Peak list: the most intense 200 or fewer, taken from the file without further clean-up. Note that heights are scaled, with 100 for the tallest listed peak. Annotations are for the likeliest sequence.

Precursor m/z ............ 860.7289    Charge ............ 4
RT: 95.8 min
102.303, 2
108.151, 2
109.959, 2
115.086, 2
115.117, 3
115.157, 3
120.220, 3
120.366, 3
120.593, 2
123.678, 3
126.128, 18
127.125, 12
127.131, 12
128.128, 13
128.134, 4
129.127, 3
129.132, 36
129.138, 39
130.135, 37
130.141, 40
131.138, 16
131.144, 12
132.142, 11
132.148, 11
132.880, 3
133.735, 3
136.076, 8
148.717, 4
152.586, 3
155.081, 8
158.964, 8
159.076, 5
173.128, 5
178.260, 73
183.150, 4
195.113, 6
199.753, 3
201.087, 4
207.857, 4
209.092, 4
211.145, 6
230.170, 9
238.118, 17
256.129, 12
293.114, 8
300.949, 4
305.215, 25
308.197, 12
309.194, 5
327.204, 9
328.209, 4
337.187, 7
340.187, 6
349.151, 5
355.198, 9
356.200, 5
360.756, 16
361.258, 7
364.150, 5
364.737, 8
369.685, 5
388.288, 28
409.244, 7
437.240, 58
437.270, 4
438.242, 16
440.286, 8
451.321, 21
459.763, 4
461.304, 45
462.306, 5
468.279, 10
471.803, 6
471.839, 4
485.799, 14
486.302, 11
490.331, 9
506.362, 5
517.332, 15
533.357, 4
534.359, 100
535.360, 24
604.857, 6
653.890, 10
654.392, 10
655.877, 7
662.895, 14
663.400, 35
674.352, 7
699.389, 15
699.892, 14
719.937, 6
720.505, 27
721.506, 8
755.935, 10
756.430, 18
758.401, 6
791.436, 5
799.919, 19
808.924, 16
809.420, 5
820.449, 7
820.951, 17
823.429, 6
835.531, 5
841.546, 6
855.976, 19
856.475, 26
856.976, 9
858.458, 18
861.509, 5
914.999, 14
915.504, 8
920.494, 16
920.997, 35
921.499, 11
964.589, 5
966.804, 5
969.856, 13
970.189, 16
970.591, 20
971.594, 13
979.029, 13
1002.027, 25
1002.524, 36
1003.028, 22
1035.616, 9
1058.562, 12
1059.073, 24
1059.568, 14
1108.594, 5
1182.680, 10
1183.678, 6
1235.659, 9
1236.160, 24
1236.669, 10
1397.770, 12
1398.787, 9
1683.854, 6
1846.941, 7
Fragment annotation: tag reporter at 126.128, tag reporter at 127.125, tag reporter at 127.131, tag reporter at 128.128, tag reporter at 128.134, tag reporter at 129.127, tag reporter at 129.132, tag reporter at 129.138, tag reporter at 130.135, tag reporter at 130.141, tag reporter at 131.138, tag reporter at 131.144, tag reporter at 132.142, tag reporter at 132.148, Imm-Y at 136.076, int PGT-H2O at 238.118, int PGT at 256.129, whole tag at 305.215, int PPL at 308.197, int PLE at 340.187, int PGTV at 355.198, y3++ at 360.756, y3++ isotope at 361.258, int YEA at 364.150, b4++ at 364.737, int PPLE at 437.240, int PPLE isotope at 438.242, y1+ at 451.321, int PGTVL at 468.279, b6++ at 485.799, b6++ isotope at 486.302, a2+ at 506.362, b2-NH3+ at 517.332, b2+ at 534.359, b2+ isotope at 535.360, b10-H2O++ at 653.890, b10-H2O++ isotope at 654.392, y8++ at 655.877, b10++ at 662.895, y9++ at 699.389, y9++ isotope at 699.892, y3+ at 720.505, y3+ isotope at 721.506, y10++ at 755.935, y10++ isotope at 756.430, y11++ at 820.449, y4+ at 835.531, b5+ at 841.546, y12++ at 855.976, precursor-NH3++++ at 856.475, y13++ at 920.494, y13++ isotope at 920.997, y13++ 2nd isotope at 921.499, y5+ at 964.589, b6+ at 970.591, b6+ isotope at 971.594, y14++ at 1002.027, y14++ isotope at 1002.524, y14++ 2nd isotope at 1003.028, y6+ at 1035.616, y15++ at 1058.562, y15++ isotope at 1059.073, y15++ 2nd isotope at 1059.568, y7+ at 1182.680, y7+ isotope at 1183.678, y19++ at 1235.659, y19++ isotope at 1236.160, y19++ 2nd isotope at 1236.669, y9+ at 1397.770
Candidate peptides:
1. TK(tmtpro)PPLEPGTVLYEAELSQFAEDIRK(tmtpro) (prob. 0.99)
Mods: a TMTpro tag on K2 and a TMTpro tag on K25
Calculated monoisotopic mass: 3438.8896 Da
Precursor mass error: -0.9 ppm
Explained intensity: 66%
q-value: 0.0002
From protein: Protein Niban 1 (Niban1, Q3UW53)
Protein positions: 61-85
Taxon: Mus musculus

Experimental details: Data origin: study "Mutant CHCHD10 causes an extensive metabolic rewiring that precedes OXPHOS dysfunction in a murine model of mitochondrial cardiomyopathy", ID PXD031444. Source species: Mus musculus. The protein sample was treated with trypsin for digestion. MS/MS on Orbitrap Fusion Lumos, fragmentation by HCD.